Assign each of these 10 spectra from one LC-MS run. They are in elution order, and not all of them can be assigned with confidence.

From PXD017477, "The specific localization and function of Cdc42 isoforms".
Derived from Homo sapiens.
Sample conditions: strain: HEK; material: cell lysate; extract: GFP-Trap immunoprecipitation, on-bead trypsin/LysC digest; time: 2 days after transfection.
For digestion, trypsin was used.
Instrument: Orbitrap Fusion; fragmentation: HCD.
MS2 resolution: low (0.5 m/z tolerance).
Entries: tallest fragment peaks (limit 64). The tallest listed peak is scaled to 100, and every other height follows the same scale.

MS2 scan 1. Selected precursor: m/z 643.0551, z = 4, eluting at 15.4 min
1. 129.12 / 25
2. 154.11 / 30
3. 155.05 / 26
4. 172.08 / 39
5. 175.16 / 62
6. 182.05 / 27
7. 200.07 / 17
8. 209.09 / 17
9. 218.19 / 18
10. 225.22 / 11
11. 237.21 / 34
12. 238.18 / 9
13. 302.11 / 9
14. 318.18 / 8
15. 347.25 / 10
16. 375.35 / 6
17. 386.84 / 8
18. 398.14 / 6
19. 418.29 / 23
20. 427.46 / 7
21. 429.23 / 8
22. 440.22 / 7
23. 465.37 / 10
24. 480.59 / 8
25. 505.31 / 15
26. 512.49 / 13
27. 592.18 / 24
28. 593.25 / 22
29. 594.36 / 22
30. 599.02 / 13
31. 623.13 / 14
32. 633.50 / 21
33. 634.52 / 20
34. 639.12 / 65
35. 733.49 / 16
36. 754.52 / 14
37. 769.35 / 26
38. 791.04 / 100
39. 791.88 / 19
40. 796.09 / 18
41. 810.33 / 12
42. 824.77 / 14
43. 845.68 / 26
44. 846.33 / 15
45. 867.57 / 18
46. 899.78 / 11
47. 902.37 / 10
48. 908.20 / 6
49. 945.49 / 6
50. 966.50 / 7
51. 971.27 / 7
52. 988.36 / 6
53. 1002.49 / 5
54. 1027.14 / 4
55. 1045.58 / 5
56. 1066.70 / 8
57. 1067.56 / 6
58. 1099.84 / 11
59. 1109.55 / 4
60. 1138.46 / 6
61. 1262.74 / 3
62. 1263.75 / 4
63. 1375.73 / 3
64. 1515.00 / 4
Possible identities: not identified

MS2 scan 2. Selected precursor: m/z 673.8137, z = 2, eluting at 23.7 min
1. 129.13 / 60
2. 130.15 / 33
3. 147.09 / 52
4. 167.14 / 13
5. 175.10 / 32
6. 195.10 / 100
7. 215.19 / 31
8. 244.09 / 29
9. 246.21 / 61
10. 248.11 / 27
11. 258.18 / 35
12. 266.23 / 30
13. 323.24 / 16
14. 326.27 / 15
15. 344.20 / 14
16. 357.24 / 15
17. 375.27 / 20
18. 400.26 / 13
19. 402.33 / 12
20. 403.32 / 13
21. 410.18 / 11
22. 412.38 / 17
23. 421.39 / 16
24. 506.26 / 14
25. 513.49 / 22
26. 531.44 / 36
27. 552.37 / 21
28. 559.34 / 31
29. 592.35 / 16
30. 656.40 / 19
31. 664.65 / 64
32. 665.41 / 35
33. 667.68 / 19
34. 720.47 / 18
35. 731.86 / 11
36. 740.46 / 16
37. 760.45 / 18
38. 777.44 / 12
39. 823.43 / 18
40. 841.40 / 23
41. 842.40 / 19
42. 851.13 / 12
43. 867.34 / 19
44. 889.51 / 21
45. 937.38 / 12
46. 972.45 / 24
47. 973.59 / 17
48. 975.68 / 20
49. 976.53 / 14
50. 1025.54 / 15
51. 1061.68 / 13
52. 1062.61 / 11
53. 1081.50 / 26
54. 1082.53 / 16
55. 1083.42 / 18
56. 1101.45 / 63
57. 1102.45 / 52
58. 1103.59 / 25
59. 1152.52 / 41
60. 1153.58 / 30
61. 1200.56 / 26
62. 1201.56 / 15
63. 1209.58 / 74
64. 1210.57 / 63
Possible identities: {"HGAGSGCLGTMEVK": 0.90}
Taxon: Homo sapiens
Labelled peaks: 195.10 is b2, 1209.58 is y13, 664.65 is precursor-H2O 2+, 1101.45 is b12, 1210.57 is y13 iso1, 246.21 is y2, 129.13 is y1-H2O, 147.09 is y1, 1102.45 is b12 iso1, 1152.52 is y12, 266.23 is b3, 1153.58 is y12 iso1, 248.11 is b3-H2O, 1081.50 is y11, 1200.56 is b13, 972.45 is b11, 841.40 is b10, 375.27 is y3, 1083.42 is b12-H2O, 760.45 is y7-NH3, 823.43 is b10-H2O, 973.59 is b11 iso1, 1082.53 is y11 iso1, 421.39 is b10 2+, 740.46 is b9, 323.24 is b4, 1201.56 is b13 iso1, 357.24 is y3-H2O, 506.26 is y4, 167.14 is a2, 777.44 is y7, 937.38 is y9, 410.18 is b5

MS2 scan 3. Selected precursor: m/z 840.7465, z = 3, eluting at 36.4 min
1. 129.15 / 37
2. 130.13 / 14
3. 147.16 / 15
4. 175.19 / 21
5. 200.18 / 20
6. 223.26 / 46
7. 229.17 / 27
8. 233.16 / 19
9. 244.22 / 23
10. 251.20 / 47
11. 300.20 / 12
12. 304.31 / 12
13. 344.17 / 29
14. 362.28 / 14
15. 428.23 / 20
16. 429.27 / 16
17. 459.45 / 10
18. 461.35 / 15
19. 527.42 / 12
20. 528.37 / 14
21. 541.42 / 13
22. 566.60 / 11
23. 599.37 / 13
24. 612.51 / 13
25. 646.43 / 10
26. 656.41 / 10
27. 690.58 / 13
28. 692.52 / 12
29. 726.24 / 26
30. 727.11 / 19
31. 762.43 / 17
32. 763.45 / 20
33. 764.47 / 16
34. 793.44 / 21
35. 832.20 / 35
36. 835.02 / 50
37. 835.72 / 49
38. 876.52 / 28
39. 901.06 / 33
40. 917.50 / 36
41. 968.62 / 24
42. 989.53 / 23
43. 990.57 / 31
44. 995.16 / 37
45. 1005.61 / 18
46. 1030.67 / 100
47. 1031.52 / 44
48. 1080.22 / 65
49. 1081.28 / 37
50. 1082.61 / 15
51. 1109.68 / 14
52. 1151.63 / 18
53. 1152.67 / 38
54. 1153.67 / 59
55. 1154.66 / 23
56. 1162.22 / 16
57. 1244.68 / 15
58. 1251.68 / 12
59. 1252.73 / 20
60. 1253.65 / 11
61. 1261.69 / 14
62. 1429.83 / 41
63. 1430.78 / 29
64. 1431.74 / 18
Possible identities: {"LREEMEEITQQQLVHDKYCK": 0.90}
Taxon: Homo sapiens
Labelled peaks: 1030.67 is b8, 835.02 is precursor-H2O 3+, 1031.52 is b8 iso1, 129.15 is y1-H2O, 917.50 is b7, 990.57 is b16 2+, 793.44 is y6, 200.18 is b3 2+, 233.16 is y2-NH3, 1005.61 is y8, 147.16 is y1, 1261.69 is y10, 528.37 is b4, 541.42 is y4, 566.60 is b9 2+, 656.41 is y5, 459.45 is b7 2+

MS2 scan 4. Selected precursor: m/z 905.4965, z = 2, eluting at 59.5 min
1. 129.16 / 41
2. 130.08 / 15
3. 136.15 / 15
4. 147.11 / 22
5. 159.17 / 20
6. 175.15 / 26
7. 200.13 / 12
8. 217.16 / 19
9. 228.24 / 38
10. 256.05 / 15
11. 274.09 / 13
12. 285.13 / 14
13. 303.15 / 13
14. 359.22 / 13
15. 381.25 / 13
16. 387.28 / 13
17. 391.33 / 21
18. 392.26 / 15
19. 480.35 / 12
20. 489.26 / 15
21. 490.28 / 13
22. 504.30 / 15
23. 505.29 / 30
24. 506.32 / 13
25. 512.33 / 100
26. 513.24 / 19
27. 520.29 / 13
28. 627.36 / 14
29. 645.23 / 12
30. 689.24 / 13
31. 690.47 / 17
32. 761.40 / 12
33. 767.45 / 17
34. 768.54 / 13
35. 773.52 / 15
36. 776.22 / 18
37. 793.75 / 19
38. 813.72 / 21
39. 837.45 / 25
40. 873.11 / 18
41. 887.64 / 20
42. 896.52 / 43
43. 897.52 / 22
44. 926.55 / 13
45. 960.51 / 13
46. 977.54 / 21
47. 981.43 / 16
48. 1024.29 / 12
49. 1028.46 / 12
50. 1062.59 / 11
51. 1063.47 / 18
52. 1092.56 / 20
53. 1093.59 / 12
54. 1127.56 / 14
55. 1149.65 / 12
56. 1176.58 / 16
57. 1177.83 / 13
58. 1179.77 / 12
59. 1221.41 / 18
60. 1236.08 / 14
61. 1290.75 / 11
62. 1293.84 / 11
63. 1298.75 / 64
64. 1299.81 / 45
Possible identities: {"VQYLLLSRPIDYSSR": 0.99}
Modifications: none
Chemical formula: C82H132N22O24
Precursor error: -0.0 ppm
Bond coverage: 7 of 14
Taxon: Homo sapiens
Stretches of unproven order: V1-Q2, L5-R8, P9-I10, Y12-S14
Labelled peaks: 512.33 is y4, 1298.75 is b11, 1299.81 is b11 iso1, 896.52 is precursor-H2O 2+, 228.24 is b2, 175.15 is y1, 837.45 is y7, 391.33 is b3, 513.24 is y4 iso1, 136.15 is immonium Y, 504.30 is b4, 627.36 is y5, 200.13 is a2, 1062.59 is y9-H2O

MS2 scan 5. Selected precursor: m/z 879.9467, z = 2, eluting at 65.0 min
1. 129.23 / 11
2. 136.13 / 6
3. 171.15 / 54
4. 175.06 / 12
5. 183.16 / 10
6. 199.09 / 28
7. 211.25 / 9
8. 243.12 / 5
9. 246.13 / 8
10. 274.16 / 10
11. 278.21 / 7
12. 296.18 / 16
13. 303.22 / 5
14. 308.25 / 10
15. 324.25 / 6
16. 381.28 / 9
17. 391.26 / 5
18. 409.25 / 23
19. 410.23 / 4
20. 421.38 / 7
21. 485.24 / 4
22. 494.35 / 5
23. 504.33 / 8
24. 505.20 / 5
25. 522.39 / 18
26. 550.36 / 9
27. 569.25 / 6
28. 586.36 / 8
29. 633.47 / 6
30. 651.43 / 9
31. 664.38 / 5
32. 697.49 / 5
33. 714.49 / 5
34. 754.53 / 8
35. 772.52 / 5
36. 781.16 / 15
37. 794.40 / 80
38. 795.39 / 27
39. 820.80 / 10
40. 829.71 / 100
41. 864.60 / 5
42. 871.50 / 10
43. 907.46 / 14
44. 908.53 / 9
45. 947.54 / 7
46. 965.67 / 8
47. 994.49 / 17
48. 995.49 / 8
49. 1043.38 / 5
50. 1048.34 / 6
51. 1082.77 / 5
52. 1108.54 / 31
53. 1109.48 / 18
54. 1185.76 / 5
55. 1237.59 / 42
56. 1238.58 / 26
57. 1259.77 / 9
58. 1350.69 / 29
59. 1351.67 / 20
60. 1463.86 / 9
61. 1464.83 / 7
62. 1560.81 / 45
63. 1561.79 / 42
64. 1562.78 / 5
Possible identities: {"TPPLLENSLPQCYQR": 0.90}
Taxon: Homo sapiens
Labelled peaks: 829.71 is y14 2+, 794.40 is y6, 171.15 is a2, 1560.81 is y13, 1561.79 is y13 iso1, 1237.59 is y10, 1108.54 is y9, 1350.69 is y11, 199.09 is b2, 795.39 is y6 iso1, 1238.58 is y10 iso1, 409.25 is b4, 1351.67 is y11 iso1, 1109.48 is y9 iso1, 522.39 is b5, 994.49 is y8, 296.18 is b3, 781.16 is y13 2+, 907.46 is y7, 175.06 is y1, 651.43 is b6, 908.53 is y7 iso1, 381.28 is a4, 1463.86 is y12, 995.49 is y8 iso1, 504.33 is b5-H2O, 965.67 is b9, 1464.83 is y12 iso1, 278.21 is b3-H2O, 947.54 is b9-H2O, 136.13 is immonium Y, 633.47 is b6-H2O, 569.25 is y4, 494.35 is a5, 391.26 is b4-H2O, 303.22 is y2, 697.49 is y5, 410.23 is b4 iso1

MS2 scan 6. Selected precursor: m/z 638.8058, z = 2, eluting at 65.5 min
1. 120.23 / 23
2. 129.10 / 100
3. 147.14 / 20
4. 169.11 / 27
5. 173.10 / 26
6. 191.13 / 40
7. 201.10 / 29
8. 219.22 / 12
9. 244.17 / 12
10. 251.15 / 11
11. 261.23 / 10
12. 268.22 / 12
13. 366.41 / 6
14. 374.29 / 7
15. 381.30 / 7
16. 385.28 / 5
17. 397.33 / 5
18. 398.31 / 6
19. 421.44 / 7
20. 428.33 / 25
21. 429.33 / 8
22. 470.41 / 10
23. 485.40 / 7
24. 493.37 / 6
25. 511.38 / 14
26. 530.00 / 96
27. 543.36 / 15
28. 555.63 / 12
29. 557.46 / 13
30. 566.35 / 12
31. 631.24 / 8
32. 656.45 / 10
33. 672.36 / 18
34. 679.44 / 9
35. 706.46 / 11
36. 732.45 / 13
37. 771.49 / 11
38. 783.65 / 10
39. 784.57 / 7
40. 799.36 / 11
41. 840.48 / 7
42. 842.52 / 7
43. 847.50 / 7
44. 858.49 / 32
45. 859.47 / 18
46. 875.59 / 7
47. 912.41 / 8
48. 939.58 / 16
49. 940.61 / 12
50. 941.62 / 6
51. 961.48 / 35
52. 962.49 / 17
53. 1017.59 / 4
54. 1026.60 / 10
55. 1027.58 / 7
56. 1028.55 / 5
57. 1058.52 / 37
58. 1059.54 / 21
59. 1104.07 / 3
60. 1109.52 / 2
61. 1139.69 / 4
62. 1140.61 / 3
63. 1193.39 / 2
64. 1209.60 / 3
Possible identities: {"AFPCWDEPAIK": 0.90}
Taxon: Homo sapiens
Labelled peaks: 129.10 is y1-H2O, 530.00 is y9 2+, 191.13 is a2, 1058.52 is y9, 961.48 is y8, 858.49 is y7, 201.10 is b2-H2O, 428.33 is y4, 120.23 is immonium F, 1059.54 is y9 iso1, 147.14 is y1, 672.36 is y6, 859.47 is y7 iso1, 962.49 is y8 iso1, 557.46 is y5, 219.22 is b2, 429.33 is y4 iso1, 840.48 is y7-H2O, 1017.59 is b9

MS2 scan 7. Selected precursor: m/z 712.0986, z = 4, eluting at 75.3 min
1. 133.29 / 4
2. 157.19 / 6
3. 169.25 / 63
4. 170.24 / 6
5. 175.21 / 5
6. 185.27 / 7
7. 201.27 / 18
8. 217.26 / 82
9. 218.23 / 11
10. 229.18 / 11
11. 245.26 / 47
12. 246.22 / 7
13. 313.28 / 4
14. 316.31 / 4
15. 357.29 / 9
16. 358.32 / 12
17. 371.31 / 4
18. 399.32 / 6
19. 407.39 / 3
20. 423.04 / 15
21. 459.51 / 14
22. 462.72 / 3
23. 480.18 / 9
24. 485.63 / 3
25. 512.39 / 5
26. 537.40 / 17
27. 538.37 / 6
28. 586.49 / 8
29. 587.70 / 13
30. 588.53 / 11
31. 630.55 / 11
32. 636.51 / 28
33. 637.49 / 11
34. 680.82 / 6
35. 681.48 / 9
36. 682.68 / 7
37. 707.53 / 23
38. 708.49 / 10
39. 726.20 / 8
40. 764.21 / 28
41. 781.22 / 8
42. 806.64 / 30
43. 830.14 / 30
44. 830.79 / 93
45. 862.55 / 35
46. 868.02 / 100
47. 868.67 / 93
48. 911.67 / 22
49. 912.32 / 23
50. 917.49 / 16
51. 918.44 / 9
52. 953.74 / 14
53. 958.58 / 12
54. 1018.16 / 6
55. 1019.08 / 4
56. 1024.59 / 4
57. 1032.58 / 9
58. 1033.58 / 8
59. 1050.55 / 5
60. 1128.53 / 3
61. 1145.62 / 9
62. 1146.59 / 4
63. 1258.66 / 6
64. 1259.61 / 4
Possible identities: {"LMLAQDEERQASLADCLNHAVGFASR": 0.90}
Taxon: Homo sapiens
Labelled peaks: 868.02 is y24 3+, 217.26 is a2, 245.26 is b2, 862.55 is b24 3+, 806.64 is y22 3+, 830.14 is y23 3+, 636.51 is y6, 707.53 is y7, 911.67 is y25 3+, 537.40 is y5, 423.04 is y8 2+, 358.32 is b3, 958.58 is y9, 637.49 is y6 iso1, 708.49 is y7 iso1, 480.18 is y9 2+ or y4, 781.22 is y15 2+, 157.19 is y1-H2O, 538.37 is y5 iso1, 680.82 is y13 2+, 175.21 is y1, 316.31 is y3-NH3

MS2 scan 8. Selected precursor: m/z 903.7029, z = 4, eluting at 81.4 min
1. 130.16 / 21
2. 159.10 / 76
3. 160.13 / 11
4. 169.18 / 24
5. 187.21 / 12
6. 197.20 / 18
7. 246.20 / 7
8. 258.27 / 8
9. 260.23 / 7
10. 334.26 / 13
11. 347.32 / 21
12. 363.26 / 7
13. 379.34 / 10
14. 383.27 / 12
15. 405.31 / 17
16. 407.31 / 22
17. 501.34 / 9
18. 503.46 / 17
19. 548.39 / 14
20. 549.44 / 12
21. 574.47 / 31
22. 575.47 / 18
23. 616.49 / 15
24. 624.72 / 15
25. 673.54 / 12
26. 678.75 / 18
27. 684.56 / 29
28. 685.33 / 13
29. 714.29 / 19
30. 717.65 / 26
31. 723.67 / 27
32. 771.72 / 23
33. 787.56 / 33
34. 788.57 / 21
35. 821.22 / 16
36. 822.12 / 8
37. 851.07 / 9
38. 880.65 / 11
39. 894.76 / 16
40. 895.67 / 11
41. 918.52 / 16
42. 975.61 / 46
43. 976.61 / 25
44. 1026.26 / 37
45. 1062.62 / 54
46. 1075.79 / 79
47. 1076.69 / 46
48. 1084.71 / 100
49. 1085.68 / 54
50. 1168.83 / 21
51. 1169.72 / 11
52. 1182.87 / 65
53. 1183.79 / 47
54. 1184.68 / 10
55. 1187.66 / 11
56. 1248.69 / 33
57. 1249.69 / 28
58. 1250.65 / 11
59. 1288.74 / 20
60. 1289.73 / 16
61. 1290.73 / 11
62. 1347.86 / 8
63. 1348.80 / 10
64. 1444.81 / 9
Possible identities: {"LGVHPLSCHGWVLGEHGDSSVPVWSGMNVAGVSLK": 0.90}
Taxon: Homo sapiens
Labelled peaks: 1084.71 is b21 2+, 1075.79 is b21-H2O 2+, 159.10 is immonium W, 1182.87 is b23 2+, 1062.62 is y11, 975.61 is y10, 1026.26 is b20-H2O 2+, 1248.69 is y12, 787.56 is y8, 574.47 is y6, 1249.69 is y12 iso1, 976.61 is y10 iso1, 407.31 is b4, 788.57 is y8 iso1, 347.32 is y3, 130.16 is y1-NH3, 503.46 is y5, 918.52 is y9, 673.54 is y7, 1187.66 is b11, 379.34 is a4, 501.34 is b10 2+, 1444.81 is y14, 1347.86 is y13 or b26 2+, 260.23 is y2

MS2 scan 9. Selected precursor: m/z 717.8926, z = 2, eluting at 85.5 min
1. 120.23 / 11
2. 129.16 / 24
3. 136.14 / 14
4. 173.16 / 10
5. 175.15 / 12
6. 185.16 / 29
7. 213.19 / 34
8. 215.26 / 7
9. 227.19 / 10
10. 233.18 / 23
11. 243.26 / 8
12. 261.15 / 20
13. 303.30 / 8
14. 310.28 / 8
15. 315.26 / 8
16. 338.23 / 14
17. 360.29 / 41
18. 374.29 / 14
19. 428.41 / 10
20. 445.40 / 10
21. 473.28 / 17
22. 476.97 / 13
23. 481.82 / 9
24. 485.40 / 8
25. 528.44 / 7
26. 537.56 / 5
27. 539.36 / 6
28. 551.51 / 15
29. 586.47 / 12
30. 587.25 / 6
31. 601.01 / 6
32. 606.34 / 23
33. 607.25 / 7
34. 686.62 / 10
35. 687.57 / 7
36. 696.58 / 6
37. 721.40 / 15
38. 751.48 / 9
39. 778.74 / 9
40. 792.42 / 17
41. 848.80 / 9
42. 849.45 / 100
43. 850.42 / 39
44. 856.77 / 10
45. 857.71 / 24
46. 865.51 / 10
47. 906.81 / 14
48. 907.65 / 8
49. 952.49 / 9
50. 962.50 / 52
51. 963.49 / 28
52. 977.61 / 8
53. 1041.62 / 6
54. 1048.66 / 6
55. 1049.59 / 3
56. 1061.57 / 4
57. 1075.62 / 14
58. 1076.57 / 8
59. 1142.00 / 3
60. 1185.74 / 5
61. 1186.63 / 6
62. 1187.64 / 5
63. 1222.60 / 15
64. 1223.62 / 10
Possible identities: {"VLFLLGADGGCITR": 0.90}
Taxon: Homo sapiens
Labelled peaks: 849.45 is y9, 962.50 is y10, 360.29 is b3, 850.42 is y9 iso1, 213.19 is b2, 185.16 is a2, 963.49 is y10 iso1, 606.34 is y6, 792.42 is y8, 473.28 is b4, 721.40 is y7, 1222.60 is y12, 1075.62 is y11, 175.15 is y1, 586.47 is b5, 120.23 is immonium F, 1223.62 is y12 iso1, 445.40 is a4, 481.82 is y10 2+, 1076.57 is y11 iso1, 607.25 is y6 iso1, 696.58 is b7-H2O

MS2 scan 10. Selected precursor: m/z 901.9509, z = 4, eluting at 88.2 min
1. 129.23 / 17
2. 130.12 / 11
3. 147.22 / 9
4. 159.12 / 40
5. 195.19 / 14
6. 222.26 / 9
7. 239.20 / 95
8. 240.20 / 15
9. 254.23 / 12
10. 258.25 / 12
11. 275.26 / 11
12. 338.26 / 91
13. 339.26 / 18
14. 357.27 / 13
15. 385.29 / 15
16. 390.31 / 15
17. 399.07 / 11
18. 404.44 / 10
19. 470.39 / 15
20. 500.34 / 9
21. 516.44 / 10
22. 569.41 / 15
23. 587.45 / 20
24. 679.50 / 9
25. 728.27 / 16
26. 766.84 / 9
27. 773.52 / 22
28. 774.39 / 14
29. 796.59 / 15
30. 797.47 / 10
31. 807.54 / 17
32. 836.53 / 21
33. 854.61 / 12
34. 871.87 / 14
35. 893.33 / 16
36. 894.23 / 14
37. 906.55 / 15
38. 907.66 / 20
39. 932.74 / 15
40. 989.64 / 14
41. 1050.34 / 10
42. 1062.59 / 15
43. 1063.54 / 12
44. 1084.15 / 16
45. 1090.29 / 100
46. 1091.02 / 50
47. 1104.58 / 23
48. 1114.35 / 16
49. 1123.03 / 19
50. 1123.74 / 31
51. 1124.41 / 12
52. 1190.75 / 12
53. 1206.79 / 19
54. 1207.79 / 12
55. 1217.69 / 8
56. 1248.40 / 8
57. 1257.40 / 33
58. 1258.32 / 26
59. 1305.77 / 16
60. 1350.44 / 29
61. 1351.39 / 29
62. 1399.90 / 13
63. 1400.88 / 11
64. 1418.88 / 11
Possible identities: {"THVPMLQVWTADKPHPQEEYLDCLWAQIQK": 0.90}
Taxon: Homo sapiens
Labelled peaks: 1090.29 is y27 3+, 239.20 is b2, 338.26 is b3, 159.12 is immonium W, 1257.40 is y21 2+, 1351.39 is b23-H2O 2+, 1350.44 is y22 2+, 1104.58 is y9, 773.52 is y6, 587.45 is y5, 1206.79 is y20 2+, 1123.03 is y28 3+, 807.54 is b7, 906.55 is b8, 932.74 is y15 2+, 569.41 is y5-H2O, 989.64 is y8, 774.39 is y6 iso1, 1399.90 is y23 2+, 258.25 is y2-NH3, 275.26 is y2, 404.44 is b7 2+, 516.44 is y4, 147.22 is y1, 679.50 is b6, 1217.69 is y10